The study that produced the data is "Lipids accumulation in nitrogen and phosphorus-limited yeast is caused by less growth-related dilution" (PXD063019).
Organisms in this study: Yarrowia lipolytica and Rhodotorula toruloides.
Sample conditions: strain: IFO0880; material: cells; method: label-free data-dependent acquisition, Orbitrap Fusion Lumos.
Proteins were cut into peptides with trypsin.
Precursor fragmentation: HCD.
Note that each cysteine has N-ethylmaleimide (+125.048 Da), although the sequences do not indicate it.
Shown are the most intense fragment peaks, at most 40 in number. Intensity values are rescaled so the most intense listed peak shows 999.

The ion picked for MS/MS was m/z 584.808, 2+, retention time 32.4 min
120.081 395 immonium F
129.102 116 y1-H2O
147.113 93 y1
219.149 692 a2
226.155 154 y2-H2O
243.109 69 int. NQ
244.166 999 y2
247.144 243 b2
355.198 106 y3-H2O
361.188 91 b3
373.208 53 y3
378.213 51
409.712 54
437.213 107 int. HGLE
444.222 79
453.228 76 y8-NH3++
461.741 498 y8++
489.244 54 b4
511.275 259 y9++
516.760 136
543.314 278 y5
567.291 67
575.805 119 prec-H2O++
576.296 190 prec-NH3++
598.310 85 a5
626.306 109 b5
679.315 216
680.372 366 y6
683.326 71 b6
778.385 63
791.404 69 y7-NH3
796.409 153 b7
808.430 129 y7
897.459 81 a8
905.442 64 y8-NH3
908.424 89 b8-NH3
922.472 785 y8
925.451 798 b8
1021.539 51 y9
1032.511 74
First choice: FVNQHGLEPK (0.99)
Modifications: none
Matched intensity: 91%
Bonds covered: 9 of 9
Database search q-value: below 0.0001
Order not shown by the fragments: none